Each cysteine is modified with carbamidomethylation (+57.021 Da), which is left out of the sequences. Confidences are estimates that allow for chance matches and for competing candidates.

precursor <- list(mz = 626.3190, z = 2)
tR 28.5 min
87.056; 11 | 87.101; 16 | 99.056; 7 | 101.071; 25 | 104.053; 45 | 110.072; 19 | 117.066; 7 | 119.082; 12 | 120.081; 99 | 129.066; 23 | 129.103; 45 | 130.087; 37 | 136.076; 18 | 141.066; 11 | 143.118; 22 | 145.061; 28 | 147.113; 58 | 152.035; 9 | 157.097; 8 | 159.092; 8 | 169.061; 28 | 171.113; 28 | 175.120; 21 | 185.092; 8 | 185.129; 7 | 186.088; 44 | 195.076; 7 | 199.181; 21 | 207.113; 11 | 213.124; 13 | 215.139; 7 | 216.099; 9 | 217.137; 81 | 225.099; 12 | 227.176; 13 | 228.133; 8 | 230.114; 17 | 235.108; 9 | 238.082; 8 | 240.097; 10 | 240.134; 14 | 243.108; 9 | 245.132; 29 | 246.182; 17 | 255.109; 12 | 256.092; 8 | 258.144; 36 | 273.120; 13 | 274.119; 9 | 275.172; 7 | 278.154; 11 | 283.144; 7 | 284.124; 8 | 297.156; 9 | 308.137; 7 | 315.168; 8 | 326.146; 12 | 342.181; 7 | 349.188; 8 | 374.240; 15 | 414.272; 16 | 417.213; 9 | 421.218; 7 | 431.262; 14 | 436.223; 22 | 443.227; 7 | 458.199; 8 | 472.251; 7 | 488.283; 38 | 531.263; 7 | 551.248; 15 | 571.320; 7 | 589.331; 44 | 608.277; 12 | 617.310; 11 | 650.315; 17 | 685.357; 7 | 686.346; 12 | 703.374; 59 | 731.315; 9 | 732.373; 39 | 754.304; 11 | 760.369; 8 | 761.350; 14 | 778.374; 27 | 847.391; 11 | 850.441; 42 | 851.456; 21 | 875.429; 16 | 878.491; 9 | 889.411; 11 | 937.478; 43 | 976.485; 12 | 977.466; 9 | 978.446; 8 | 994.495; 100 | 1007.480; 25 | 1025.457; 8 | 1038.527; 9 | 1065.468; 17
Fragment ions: 87.056 (immonium N) | 117.066 (a2) | 120.081 (immonium F) | 129.103 (y1-H2O) | 130.087 (y1-NH3) | 145.061 (b2) | 147.113 (y1) | 186.088 (int(GGA)) | 216.099 (int(TGG)) | 228.133 (int(GLG)) | 240.134 (b3-H2O) | 243.108 (int(GGGA)) | 246.182 (y2) | 255.109 (int(NTG-H2O)) | 258.144 (b3) | 273.120 (int(NTG)) | 297.156 (b4-H2O) | 315.168 (b4) | 374.240 (y4) | 417.213 (y9-NH3(2+)) | 431.262 (y5) | 488.283 (y6) | 531.263 (b6-H2O) | 571.320 (y7-H2O) | 589.331 (y7) | 617.310 (prec-H2O(2+)) | 686.346 (y8-NH3) | 703.374 (y8) | 850.441 (y9) | 937.478 (y10) | 976.485 (y11-H2O) | 977.466 (y11-NH3) | 994.495 (y11)
Candidates:
* SGLGSFNTGGGAVK, probability 99%
Intensity explained: 47%
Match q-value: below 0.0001
Precursor neutral mass: 1250.623 Da

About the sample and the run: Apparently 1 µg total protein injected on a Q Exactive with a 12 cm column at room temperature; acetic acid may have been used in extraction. Digested with trypsin. How were the ions fragmented? By HCD.